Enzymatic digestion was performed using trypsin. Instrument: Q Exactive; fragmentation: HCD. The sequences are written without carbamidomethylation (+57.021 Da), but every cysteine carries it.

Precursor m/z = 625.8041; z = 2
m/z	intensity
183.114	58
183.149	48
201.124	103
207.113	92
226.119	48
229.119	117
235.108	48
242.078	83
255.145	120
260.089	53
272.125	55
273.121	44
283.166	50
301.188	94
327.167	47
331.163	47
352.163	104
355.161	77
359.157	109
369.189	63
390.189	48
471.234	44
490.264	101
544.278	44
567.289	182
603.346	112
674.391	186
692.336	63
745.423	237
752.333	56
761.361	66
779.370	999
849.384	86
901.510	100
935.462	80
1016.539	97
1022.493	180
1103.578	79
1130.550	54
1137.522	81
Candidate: LDSGVPDRFTGS
Posterior probability: 90%
Other possibilities: none in contention
PTMs: none; Elemental formula: C53H83N15O20; Error: -0.2 ppm; Intensity explained: 51%; Bond coverage: 5 of 11; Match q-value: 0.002; Precursor neutral mass: 1249.594 Da; Order taken from the database: G4-V5, P6-D7, R8-S12
Fragment ions: 779.370 -> y(7) | 567.289 -> y(5) | 1022.493 -> y(10) | 229.119 -> b(2) | 359.157 -> internal-DSGV | 201.124 -> a(2) | 242.078 -> internal-DSG-H2O | 1137.522 -> y(11) | 935.462 -> y(9) | 355.161 -> b(4)-H2O | 761.361 -> y(7)-H2O | 369.189 -> internal-PDR | 260.089 -> internal-DSG | 390.189 -> y(7)++